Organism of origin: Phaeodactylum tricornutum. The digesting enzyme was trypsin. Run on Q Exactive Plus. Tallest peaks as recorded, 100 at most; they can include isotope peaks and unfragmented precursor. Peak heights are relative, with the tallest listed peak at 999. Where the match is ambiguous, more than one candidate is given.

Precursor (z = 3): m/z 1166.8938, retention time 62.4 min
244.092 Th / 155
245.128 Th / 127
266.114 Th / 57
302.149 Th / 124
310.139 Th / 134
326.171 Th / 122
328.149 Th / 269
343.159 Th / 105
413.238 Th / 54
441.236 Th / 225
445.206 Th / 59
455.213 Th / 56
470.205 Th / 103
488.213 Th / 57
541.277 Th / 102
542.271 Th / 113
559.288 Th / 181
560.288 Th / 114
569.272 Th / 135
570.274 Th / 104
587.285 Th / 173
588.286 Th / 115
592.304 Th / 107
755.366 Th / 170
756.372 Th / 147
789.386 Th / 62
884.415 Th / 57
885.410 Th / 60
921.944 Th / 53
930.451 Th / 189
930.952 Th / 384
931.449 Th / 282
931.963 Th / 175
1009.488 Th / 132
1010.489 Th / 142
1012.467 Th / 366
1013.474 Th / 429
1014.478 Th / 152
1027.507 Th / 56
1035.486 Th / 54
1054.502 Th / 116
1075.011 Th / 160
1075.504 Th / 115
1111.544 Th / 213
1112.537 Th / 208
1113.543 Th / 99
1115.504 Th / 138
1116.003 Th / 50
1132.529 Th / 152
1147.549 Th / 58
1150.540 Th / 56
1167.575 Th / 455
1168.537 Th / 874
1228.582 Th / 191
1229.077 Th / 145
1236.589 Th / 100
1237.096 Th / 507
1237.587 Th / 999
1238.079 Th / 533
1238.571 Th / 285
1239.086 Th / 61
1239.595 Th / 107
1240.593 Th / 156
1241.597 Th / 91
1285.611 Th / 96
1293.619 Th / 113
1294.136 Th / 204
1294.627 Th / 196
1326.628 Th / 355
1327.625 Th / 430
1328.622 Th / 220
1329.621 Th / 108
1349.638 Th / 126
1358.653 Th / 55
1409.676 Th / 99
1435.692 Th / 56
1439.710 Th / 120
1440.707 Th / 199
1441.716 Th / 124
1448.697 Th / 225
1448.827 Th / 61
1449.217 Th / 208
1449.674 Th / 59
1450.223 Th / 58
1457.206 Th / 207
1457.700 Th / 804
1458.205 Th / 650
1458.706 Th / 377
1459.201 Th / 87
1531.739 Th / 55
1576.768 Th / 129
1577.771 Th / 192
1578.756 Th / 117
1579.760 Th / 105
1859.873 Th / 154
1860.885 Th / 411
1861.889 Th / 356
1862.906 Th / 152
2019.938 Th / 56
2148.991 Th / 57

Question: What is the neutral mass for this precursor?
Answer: Neutral mass = 3 × (m/z − 1.00728) = 3497.660 Da.

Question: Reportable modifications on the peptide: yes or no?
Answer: No, none to report.

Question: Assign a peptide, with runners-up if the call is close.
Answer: VGEGPFPTELPLDEGTPGEHLSQVGAEYGTTTGR
Conf.: 0.99
Other candidates: none close

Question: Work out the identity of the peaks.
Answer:
1327.625 → y13 iso1
1013.474 → y10 iso1
930.952 → y18++ iso1
1012.467 → y10
1326.628 → y13
931.449 → y18++ iso2
328.149 → int. PTE
441.236 → int. PTEL
1328.622 → y13 iso2
1111.544 → y11
1440.707 → y14 iso1
1577.771 → y15 iso1
930.451 → y18++
559.288 → a6
587.285 → b6
755.366 → y7
1240.593 → y12 iso1
244.092 → int. GEG
1859.873 → y18
1014.478 → y10 iso2
756.372 → y7 iso1
569.272 → b6-H2O
310.139 → int. PTE-H2O
1009.488 → y20++
1576.768 → y15
302.149 → int. GPF
1441.716 → y14 iso2
326.171 → int. PLD
1439.710 → y14
588.286 → b6 iso1
560.288 → a6 iso1
1329.621 → y13 iso3
592.304 → y6
1239.595 → y12
343.159 → b4
570.274 → b6-H2O iso1
1236.589 → y24++
1241.597 → y12 iso2
884.415 → y8
455.213 → int. PLDE
1027.507 → b10
921.944 → y18-NH3++

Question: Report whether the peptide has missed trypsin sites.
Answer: Count: 0.

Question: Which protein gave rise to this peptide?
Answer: Adenylosuccinate synthetase (PHATRDRAFT_26256, B7FUM7), residues 359 to 392.

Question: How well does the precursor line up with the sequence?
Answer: We calculate m/z 1166.8935, so the error is +0.3 ppm.

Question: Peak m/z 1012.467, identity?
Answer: At m/z 1012.467: y10, corresponding to the last 10 residues (GAEYGTTTGR), charge 1+.